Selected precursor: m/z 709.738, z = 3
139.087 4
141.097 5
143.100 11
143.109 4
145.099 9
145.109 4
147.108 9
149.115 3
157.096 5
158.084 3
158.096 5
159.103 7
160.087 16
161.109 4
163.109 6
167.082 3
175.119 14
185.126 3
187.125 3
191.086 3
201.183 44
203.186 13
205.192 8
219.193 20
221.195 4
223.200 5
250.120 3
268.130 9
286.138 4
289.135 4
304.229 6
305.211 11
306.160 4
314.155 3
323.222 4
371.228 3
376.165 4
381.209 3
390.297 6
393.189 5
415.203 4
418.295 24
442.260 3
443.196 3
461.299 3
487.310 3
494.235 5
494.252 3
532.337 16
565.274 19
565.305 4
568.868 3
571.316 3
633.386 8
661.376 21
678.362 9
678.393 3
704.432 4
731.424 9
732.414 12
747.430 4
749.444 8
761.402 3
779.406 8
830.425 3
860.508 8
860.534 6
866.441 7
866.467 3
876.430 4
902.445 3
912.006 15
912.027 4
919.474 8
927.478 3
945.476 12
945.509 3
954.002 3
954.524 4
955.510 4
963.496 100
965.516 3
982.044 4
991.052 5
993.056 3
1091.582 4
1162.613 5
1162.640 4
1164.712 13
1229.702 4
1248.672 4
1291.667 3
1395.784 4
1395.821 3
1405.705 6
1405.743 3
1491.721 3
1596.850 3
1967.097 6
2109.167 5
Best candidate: [+304.2054]-LNEAK[+304.2054]PSTIATSMR, confident
Chemical formula: C77[13C]14H159N25[15N]2O28S | Bond coverage: 13 of 13 | Source protein: Eukaryotic translation initiation factor 6 (Eif6, O55135) | Organism: Mus musculus
Identified fragments: {"y9": 963.50, "b1": 418.30, "b3": 661.38, "y5": 565.27, "b2": 532.34, "y1": 175.12, "b5": 1164.71, "b4": 732.41, "y9-H2O": 945.48, "whole tag": 305.21, "y6": 678.36, "int(PST-H2O)": 268.13, "y7": 779.41, "a3": 633.39, "y8": 866.44, "a1": 390.30, "y3": 393.19, "y4": 494.24, "int(PST)": 286.14, "y10": 1395.78, "y2-NH3": 289.14, "y2": 306.16, "int(NEAK[+304.2054])": 747.43, "y3-NH3": 376.17, "int(IA)": 185.13, "y7-H2O": 761.40, "y7-H2O(2+)": 381.21}

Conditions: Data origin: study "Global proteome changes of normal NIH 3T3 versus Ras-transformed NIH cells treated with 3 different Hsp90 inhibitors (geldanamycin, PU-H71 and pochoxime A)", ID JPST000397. The sample comes from Mus musculus. Enzyme: trypsin. Source instrument: TripleTOF 5600.